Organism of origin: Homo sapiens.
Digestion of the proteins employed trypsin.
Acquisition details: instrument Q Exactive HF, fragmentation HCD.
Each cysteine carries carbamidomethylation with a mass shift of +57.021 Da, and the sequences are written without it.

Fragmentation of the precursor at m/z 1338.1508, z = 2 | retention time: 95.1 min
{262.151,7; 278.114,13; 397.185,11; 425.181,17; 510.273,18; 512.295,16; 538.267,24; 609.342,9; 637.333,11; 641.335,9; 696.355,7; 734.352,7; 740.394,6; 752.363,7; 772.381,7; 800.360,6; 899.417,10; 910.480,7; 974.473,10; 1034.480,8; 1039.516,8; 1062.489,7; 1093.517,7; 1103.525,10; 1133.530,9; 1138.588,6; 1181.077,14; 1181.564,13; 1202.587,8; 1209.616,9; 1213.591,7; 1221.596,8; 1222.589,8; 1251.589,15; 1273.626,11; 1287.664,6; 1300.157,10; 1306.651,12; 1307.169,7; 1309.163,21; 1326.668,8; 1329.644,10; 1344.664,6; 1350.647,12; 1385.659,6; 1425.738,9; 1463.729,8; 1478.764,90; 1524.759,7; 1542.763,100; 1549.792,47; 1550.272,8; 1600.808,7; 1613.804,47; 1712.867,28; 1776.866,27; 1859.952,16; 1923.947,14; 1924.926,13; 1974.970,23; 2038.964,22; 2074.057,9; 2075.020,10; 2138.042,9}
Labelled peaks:
262.151	y2
512.295	y4
641.335	y5
974.473	y8
1103.525	y9
1202.587	y10
1273.626	y11
1344.664	y12
1542.763	y14
1613.804	y15
1776.866	y16
1923.947	y17
2038.964	y18
2138.042	y19
278.114	b3
425.181	b4
538.267	b5
637.333	b6
752.363	b7
1062.489	b9
1133.530	b10
910.480	y8-CH4SO
1039.516	y9-CH4SO
1138.588	y10-CH4SO
1326.668	y12-H2O
1478.764	y14-CH4SO
1524.759	y14-H2O
1549.792	y15-CH4SO
1712.867	y16-CH4SO
1974.970	y18-CH4SO
734.352	b7-H2O
397.185	a4
510.273	a5
609.342	a6
1329.644	precursor-NH3++
Call: GGYFLVDFYAPTAAVESM[+15.9949]VEHLSR
Estimated probability: 99%
Mods: oxidation on M18
Chemical formula: C122H179N29O37S
Matched intensity: 70%
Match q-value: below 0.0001
Organism: Homo sapiens
Neutral mass: 2674.287 Da
Order not fixed by the main ion series: G1-Y3, P11-T12, S17-V19, H21-L22, S23-R24